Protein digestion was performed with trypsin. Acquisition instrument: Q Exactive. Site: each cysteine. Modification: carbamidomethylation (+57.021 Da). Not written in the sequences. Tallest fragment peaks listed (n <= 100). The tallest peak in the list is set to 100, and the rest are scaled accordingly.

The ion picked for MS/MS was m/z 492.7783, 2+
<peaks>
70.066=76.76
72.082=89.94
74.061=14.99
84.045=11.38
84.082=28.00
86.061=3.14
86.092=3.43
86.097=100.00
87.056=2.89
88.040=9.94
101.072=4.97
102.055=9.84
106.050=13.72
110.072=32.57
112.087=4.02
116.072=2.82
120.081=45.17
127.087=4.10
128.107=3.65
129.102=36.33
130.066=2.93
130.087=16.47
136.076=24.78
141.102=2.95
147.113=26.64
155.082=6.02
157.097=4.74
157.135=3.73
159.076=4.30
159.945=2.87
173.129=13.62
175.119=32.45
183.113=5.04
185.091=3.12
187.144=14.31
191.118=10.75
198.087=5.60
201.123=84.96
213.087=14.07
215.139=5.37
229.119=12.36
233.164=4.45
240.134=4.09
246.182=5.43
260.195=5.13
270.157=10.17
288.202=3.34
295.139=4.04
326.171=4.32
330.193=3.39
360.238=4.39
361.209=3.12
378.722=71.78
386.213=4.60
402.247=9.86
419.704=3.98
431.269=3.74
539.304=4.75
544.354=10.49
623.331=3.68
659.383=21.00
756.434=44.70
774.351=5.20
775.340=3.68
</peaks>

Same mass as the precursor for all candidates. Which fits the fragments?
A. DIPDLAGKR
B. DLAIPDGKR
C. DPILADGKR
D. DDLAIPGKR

Option A, DIPDLAGKR. Matched fragment ions of the b and y series: 10 for A, 5 for B, 6 for C and 2 for D.

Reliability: secure, 99%
Fragment assignments: imm L/I (86.097) | a2 (201.123) | imm P (70.066) | y7^2 (378.722) | y7 (756.434) | y1 (175.119) | imm K-NH3 (84.082) | y6 (659.383) | int. PD (213.087) | b2 (229.119) | y5 (544.354) | a1 (88.040) | y3 (360.238) | b3 (326.171) | imm R-NH3 (112.087) | y4 (431.269) | y6^2 (330.193) | int. PD-CO (185.091)